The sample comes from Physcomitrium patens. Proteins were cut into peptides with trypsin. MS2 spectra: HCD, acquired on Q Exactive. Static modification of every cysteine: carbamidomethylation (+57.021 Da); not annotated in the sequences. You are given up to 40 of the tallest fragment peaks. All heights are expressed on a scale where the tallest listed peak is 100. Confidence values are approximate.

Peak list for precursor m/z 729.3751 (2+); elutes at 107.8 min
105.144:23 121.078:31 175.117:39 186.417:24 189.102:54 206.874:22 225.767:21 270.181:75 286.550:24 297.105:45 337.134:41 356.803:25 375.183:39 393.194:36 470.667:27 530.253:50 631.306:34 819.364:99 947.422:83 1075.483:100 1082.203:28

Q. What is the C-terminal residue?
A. R (arginine).

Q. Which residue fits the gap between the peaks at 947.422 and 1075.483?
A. A difference of 128.061 is observed; it matches glutamine (Q), residue mass 128.059.

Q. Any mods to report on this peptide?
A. No, there is none to report.

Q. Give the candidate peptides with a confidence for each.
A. VGLIQQGMTPEER
Match confidence: confident, 99%

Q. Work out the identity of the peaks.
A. 175.117: y1 | 270.181: b3 | 530.253: y4 | 631.306: y5 | 819.364: y7 | 947.422: y8 | 1075.483: y9

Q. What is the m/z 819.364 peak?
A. mz=819.364; ion=y7; description=the last 7 residues (GMTPEER), charge 1+

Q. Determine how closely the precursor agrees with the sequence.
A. The calculated m/z comes out at 729.3745, for an error of +0.8 ppm.

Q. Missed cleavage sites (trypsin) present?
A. It has none.

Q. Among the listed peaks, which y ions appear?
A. y1, y4, y5, y7, y8 and y9.